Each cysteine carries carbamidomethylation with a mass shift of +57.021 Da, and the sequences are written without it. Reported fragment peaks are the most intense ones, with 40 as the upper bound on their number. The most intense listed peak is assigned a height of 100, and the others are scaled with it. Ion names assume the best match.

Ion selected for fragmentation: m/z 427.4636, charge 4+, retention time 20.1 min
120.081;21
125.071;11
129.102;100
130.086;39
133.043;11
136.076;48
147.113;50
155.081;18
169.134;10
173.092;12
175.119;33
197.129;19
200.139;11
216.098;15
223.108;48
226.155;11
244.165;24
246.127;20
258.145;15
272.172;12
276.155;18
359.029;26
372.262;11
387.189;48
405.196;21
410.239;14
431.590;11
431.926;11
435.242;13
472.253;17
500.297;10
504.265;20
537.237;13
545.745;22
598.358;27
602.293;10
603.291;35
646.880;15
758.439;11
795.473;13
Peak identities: y1 (147.113), y2 (276.155), y3 (405.196), y4 (504.265), b9++ (545.745), b10++ (602.293), y1-H2O (129.102), y1-NH3 (130.086), y2-H2O (258.145), y3-H2O (387.189), b9-NH3++ (537.237), a1 (133.043), a2 (246.127)
Top candidate: CLKKDDESNLVEEK (prob. 0.90)
Theoretical neutral mass: 1705.8193 Da
Precursor error: +3.5 ppm
Cleavages seen: 5 of 13
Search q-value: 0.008

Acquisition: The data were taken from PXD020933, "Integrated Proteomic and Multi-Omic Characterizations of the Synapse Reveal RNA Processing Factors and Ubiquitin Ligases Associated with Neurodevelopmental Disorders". The study covers Homo sapiens and Mus musculus. Sample details: strain: hiPSC-derived induced neurons; material: induced neurons; time: 3 weeks; extract: postsynaptic density fraction. Cleavage enzyme: trypsin. Measured on Q Exactive (HCD).